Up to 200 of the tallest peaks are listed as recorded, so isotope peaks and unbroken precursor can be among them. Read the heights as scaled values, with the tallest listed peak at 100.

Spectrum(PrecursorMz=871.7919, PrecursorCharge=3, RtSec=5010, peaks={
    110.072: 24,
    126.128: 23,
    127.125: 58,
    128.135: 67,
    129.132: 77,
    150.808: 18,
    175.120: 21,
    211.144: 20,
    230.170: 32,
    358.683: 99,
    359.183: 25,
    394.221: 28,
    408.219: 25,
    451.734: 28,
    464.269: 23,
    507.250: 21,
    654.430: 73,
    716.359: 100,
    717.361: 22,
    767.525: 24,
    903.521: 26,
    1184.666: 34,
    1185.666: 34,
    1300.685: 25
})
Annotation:
- y1 +R, 175.12
- y6, 654.43
- y12, 1184.67
- b2 +[TMT6plex]-FS, 464.27
- b4 +HD, 716.36
- b4^2, 358.68
- b5^2 +V, 408.22
- b6^2 +S, 451.73
- b7-H2O^2, 507.25
- internal-LP, 211.14
- immonium H, 110.07
- intact tag, 230.17
- reporter, 126.13
- reporter, 127.13
- reporter, 128.14
- reporter, 129.13
- b4^2 13C, 359.18
- b4 13C, 717.36
- y12 13C, 1185.67
Sequences that fit:
1) [TMT6plex]-FSHDVSELGLDGSSGELPLVGIR - 90%
Mods: a TMT 6/10/11-plex tag on the N-terminus
Elemental formula: C112[13C]4H186N29[15N]O38
Calculated monoisotopic mass: 2612.3649 Da
Matched intensity: 87%
Backbone bonds with an ion: 7 of 22
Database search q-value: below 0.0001
Protein: Protein disulfide-isomerase (pdia3, A0A8M1NXI0)
Residues: 297-319
Species: Danio rerio
Observed mass: 2612.354 Da
Residues whose order the peaks leave open: F1-S2, H3-D4, E7-D11, G12-L17, P18-I22

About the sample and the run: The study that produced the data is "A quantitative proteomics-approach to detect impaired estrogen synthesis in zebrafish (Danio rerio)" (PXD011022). The sample was prepared from Danio rerio. enzyme=trypsin. The peptides were measured on Q Exactive.